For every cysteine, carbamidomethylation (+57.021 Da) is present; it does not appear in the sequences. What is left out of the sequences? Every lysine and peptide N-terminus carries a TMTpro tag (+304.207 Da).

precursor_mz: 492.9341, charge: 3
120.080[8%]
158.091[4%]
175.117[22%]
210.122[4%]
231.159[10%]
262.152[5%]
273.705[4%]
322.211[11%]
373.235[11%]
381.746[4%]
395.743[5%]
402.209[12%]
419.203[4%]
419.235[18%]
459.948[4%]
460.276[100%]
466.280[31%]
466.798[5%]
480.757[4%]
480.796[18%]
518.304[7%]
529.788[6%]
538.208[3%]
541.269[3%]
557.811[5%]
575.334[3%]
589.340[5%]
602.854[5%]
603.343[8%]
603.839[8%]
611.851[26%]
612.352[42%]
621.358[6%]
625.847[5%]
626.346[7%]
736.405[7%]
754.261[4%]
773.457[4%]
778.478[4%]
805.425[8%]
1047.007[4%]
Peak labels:
175.12,y1
419.24,y3
210.12,y3^2+
518.30,y4
589.34,y5
736.41,y6
231.16,b1^2+
529.79,b6^2+
158.09,y1-17
402.21,y3-17
805.43,y7-98
322.21,b3-98^2+
395.74,b4-98^2+
480.80,b6-98^2+
602.85,b8-98^2+
460.28,prec-98^3+
120.08,imm(F)
Leading candidate: RLS[Phospho]FAVPFR (almost certain, 99%)
Modified residues: phosphorylation on S3 | Elemental formula: C60[13C]7H107N16[15N]2O17P | Protein's organism: Homo sapiens | Order not shown by the fragments: L2-S3, P7-F8

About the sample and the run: Organisms in this study: Homo sapiens and Bos taurus. Recorded for this sample: strain: Expi293; material: cell line tryptic peptides; treatment: pooled quench conditions; extract: phosphopeptide enriched (Zr IMAC); pooled channels: Tris, hydroxylamine, methylamine quench. Peptides were generated by digestion with trypsin. The peptide ions were fragmented by HCD; the mass spectrometer was Orbitrap Ascend.